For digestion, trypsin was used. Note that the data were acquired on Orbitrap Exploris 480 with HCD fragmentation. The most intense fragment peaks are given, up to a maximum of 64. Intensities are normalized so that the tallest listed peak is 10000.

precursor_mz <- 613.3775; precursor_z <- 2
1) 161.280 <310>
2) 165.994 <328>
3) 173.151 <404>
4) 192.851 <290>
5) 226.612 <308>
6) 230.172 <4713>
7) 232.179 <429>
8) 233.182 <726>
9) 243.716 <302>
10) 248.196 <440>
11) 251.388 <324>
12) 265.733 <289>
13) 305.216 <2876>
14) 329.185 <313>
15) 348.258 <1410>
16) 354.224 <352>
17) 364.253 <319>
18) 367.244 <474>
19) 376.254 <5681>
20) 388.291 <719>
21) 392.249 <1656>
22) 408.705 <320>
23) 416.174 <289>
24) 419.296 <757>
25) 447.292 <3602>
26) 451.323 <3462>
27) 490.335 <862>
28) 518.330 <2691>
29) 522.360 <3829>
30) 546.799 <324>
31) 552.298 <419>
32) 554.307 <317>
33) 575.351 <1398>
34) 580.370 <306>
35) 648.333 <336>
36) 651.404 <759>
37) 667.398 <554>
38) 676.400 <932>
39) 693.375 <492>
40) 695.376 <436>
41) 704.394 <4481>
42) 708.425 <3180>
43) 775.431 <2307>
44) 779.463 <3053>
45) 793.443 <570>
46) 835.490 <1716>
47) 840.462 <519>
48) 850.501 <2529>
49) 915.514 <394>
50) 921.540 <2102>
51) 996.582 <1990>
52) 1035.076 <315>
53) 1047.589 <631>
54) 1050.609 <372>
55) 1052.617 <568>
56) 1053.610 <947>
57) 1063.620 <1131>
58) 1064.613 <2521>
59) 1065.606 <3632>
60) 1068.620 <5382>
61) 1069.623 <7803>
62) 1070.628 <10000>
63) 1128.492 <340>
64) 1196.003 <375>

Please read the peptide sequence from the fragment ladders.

The precursor, m/z 613.3775 with charge state 2+, has neutral mass 1224.740 Da.

y-ion ladder, read starting at the C-terminus, from H2O plus a proton (19.018):
y1 451.323: +432.305 = K(+304.21)
y2 522.360: +71.037 = A
y3 651.404: +129.044 = E
y4 708.425: +57.021 = G
y5 779.463: +71.038 = A
y6 850.501: +71.038 = A
Last y -> MH+ (whole peptide): 375.25 = A with the terminal +304.21

b series, N-terminal residue first, counted from a proton (1.007):
b1 376.254: +375.247 = A with the terminal +304.21
b2 447.292: +71.038 = A
b3 518.330: +71.038 = A
b4 575.351: +57.021 = G
b5 704.394: +129.043 = E
b6 775.431: +71.037 = A
End of the b ladder to MH+ - H2O: 432.31 = K(+304.21)

The peptide assignment is (tmtpro)-AAAGEAK(tmtpro), for which the calculated mass is 1224.732 Da.

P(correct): 99%
Interpreted peaks: 451.323: y1+, 522.360: y2+, 651.404: y3+, 708.425: y4+, 779.463: y5+, 850.501: y6+, 376.254: b1+, 447.292: b2+, 518.330: b3+, 575.351: b4+, 704.394: b5+, 775.431: b6+, 348.258: a1+, 419.296: a2+, 490.335: a3+, 676.400: a5+, 305.216: tag ion